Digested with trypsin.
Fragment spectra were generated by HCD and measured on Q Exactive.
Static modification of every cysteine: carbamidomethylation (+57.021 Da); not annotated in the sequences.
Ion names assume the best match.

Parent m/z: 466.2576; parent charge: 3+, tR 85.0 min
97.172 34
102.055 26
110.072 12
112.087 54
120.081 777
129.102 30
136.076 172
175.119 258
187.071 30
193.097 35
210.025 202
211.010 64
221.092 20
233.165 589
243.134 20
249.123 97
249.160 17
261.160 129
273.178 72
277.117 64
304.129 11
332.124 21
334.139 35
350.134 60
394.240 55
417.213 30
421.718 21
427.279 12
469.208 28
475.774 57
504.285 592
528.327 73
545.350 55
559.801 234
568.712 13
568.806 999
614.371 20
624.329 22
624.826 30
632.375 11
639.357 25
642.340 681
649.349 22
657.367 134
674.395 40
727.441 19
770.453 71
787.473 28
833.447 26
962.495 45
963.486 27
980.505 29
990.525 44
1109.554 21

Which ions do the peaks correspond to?
102.06 immonium E, 112.09 immonium R-NH3, 120.08 immonium F, 136.08 immonium Y, 175.12 y1+, 187.07 internal-EG, 193.10 internal-GY-CO, 221.09 internal-GY, 233.17 a2+, 243.13 internal-IE, 249.12 internal-FE-CO, 261.16 b2+, 273.18 y4++, 277.12 internal-FE, 332.12 internal-EGY-H2O, 334.14 internal-FEG, 350.13 internal-EGY, 394.24 y6++, 427.28 y3-NH3+, 475.77 y7++, 504.29 y8++, 528.33 y4-NH3+, 545.35 y4+, 559.80 y9-H2O++, 568.81 y9++, 642.34 y10++, 657.37 y5-NH3+, 674.40 y5+, 770.45 y6-NH3+, 787.47 y6+

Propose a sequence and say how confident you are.
  LFEGYIETLRR	99%

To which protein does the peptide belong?
Keratin, type II cuticular Hb6 (KRT86, O43790), residues 154 to 164; number of other genes with the same peptide: 1.

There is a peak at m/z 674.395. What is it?
The annotation at m/z 674.395 is y5+, which stands for the last 5 residues (ETLRR), charge 1+.

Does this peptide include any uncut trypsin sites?
1 left uncut: after R10.